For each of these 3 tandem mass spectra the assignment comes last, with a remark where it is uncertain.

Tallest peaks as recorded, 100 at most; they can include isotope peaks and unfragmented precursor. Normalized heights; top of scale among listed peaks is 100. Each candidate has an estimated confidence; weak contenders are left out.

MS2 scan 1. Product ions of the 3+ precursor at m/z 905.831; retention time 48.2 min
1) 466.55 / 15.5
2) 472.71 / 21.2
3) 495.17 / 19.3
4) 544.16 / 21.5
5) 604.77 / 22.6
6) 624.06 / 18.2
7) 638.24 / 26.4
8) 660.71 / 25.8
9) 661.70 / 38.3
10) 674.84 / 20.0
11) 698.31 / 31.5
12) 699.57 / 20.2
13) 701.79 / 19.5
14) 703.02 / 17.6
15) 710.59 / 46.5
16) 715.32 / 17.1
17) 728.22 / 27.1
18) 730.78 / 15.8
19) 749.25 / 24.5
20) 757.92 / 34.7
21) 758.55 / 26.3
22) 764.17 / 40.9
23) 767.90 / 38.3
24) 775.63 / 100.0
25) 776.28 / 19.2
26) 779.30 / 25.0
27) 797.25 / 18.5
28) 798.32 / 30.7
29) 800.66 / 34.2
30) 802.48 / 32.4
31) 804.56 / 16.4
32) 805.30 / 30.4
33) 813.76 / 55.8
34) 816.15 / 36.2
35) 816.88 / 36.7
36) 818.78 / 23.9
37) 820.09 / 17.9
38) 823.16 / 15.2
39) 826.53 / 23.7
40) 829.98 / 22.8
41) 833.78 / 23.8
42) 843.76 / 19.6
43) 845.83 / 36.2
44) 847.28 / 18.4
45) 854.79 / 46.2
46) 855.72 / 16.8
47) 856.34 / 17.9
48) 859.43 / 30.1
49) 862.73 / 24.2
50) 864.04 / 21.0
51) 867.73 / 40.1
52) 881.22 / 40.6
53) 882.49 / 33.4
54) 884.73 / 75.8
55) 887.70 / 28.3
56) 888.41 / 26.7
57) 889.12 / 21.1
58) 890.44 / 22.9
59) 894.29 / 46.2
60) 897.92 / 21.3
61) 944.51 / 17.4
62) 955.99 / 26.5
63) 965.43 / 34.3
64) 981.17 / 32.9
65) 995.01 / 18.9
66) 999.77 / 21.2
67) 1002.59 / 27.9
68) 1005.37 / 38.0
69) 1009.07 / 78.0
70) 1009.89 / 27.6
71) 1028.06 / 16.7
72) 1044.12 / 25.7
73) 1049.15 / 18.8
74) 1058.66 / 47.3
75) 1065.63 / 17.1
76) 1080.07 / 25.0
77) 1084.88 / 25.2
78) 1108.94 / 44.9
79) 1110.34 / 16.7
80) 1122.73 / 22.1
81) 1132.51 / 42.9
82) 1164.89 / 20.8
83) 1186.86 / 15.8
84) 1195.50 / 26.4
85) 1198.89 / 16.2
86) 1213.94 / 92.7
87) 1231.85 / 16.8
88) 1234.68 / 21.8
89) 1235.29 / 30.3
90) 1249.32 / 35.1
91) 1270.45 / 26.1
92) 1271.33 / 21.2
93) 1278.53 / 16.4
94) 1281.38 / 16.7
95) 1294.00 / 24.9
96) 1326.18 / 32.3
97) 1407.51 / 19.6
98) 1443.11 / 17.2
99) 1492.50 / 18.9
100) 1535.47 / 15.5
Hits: {"NLGLPEEKVNISGGAIALGHPIGASGSR as its M+1 isotope": 0.20, "N(deam)LGLPEEKVNISGGAIALGHPIGASGSR": 0.10}
Either deamidation, or the instrument picked a heavier isotope.
Assignments for the first candidate: 1122.73 (y12), 495.17 (b5), 797.25 (b16^2+), 889.12 (b18^2+), 1198.89 (b25^2+), 867.73 (y27^3+ or y19^2+)

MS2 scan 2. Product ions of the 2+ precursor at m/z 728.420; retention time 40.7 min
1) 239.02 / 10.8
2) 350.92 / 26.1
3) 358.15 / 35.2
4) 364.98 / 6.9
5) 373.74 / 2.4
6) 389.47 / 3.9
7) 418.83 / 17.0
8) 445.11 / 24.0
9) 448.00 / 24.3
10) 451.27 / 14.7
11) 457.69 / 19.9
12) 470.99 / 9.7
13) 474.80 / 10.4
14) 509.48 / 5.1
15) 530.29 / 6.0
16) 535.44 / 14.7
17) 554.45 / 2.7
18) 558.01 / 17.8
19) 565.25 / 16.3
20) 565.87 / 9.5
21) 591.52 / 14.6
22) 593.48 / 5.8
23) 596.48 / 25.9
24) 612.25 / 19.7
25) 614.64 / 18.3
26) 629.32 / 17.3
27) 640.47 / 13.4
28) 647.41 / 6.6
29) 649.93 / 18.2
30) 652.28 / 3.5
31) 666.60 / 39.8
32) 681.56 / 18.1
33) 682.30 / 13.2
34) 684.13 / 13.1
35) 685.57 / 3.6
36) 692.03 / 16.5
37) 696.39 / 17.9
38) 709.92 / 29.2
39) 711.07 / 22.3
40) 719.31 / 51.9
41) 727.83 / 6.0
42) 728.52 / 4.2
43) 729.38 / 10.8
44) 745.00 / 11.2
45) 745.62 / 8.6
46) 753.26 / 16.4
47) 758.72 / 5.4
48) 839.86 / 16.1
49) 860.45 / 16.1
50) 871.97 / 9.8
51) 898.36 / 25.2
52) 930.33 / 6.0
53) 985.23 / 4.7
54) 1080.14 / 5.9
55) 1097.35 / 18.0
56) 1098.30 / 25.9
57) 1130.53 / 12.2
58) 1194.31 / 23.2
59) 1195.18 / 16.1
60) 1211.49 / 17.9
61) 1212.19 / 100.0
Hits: {"LLM(ox)LAAQ(deam)NILNPK": 0.70, "LLM(ox)LAAQN(deam)ILNPK": 0.25}
These differ only in where the modification sits.
From protein: DNA-directed RNA polymerase subunit beta' (rpoC, A0A2T5IJC0)
Assignments for the first candidate: 358.15 (y3), 470.99 (y4), 898.36 (y8), 558.01 (b5), 629.32 (b6), 985.23 (b9), 1098.30 (b10), 1212.19 (b11), 1194.31 (b11-H2O), 530.29 (a5), 719.31 (prec-H2O^2+), 1195.18 (b11-H2O iso1)

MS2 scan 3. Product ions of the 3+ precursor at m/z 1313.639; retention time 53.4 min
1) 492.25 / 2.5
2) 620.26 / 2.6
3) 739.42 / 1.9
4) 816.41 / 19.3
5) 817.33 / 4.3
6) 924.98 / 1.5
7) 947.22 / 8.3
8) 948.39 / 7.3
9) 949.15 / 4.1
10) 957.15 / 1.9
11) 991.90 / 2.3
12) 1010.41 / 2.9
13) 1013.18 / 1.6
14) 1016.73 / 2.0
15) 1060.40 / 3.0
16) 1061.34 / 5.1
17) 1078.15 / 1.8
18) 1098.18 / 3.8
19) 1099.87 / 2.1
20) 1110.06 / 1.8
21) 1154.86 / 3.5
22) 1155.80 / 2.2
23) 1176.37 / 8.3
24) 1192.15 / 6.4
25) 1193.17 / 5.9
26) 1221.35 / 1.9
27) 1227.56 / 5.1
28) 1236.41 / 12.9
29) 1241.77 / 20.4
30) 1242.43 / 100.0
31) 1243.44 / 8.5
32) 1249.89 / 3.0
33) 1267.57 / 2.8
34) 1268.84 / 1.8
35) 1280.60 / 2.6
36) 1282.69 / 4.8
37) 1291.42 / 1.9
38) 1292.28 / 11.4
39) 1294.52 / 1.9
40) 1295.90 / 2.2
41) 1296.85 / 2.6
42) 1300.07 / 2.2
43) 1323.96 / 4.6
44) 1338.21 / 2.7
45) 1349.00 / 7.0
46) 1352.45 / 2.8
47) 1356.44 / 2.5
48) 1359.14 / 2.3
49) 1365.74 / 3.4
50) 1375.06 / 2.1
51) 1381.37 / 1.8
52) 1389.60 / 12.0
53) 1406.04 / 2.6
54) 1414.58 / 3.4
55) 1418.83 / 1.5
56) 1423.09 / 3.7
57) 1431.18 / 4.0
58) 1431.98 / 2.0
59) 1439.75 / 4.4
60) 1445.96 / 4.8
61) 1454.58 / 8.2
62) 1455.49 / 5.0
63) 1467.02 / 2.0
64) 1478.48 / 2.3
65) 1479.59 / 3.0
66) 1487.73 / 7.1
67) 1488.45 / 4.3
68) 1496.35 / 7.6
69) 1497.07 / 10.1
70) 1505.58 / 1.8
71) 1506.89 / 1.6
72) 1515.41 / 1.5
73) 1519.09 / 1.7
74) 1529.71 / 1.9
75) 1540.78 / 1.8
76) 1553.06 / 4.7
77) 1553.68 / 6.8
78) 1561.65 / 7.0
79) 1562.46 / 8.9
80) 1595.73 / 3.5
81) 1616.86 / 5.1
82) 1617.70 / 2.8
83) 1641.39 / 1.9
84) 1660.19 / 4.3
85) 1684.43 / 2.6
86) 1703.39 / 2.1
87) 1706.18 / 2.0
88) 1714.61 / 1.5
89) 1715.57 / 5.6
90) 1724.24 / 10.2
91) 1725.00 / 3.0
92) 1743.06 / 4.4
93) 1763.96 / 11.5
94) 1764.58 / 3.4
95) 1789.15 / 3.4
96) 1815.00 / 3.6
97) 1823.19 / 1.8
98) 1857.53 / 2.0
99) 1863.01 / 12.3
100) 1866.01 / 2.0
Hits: {"TLPTPM(ox)MNIIN(deam)GGSHADNSIDFQEFMIMPVGAPTFK": 0.65, "TLPTPM(ox)MNIINGGSHADN(deam)SIDFQEFMIMPVGAPTFK": 0.15, "TLPTPMM(ox)NIINGGSHADN(deam)SIDFQEFMIMPVGAPTFK": 0.10, "TLPTPM(ox)MN(deam)IINGGSHADNSIDFQEFMIMPVGAPTFK": 0.05}
These differ only in where the modification sits.
From protein: Enolase (eno, A0A2T5IN80)
Assignments for the first candidate: 620.26 (y6), 816.41 (y8), 947.22 (y9), 1060.40 (y10), 1595.73 (y14), 1406.04 (y26^2+), 1176.37 (y32^3+), 1863.01 (y34^2+), 1242.43 (y34^3+), 1236.41 (b23^2+), 1497.07 (b27^2+), 1562.46 (b28^2+), 1660.19 (b30^2+), 1724.24 (b32^2+), 1292.28 (b24-H2O^2+), 1763.96 (y32^2+ or b33-H2O^2+), 817.33 (y8 iso1)

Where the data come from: The sample under study is from Trichococcus patagoniensis. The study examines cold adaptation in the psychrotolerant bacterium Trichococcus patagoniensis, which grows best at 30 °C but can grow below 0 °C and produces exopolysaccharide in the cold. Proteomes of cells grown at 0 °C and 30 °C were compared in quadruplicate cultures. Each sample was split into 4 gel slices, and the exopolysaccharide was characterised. Digestion of the proteins employed trypsin. These are CID spectra acquired on LTQ Orbitrap. Low-resolution MS/MS; allow 0.5 m/z on fragment masses.